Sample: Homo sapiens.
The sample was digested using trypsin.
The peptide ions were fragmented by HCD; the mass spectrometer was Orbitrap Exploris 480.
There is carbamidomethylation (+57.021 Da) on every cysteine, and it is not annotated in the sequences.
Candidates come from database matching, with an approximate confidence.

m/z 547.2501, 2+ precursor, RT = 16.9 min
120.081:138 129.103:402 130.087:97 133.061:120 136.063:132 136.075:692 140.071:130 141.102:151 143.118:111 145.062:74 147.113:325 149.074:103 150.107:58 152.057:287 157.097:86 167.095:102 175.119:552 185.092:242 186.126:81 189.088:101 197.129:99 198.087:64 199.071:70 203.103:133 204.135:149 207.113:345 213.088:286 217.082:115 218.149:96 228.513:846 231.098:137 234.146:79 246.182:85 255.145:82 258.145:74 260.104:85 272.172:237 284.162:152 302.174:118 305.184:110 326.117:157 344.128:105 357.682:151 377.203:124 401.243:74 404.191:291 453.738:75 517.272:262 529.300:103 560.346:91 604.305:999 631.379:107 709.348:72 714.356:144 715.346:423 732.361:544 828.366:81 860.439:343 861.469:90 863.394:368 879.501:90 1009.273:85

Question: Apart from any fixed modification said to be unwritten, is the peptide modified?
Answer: No, none.

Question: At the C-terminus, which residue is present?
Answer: Residue: arginine (R).

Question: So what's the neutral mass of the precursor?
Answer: First m/z − 1.00728, then × 2: 1092.486 Da.

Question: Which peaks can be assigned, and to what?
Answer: 175.119 -> y1; 203.103 -> a2; 213.088 -> b2-18; 231.098 -> b2; 344.128 -> b3-18; 357.682 -> y6-18^2; 404.191 -> y3; 517.272 -> y4; 604.305 -> y5; 714.356 -> y6-18; 715.346 -> y6-17; 732.361 -> y6; 863.394 -> y7

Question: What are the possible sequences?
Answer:
1. ETMQSLNDR - firm, 99%

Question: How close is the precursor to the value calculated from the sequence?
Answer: The deviation from the calculated m/z of 547.2508 is -1.2 ppm.

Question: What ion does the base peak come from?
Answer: m/z 604.305 is identified as y5, representing the last 5 residues (SLNDR), charge 1+.

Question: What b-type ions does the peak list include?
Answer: b2.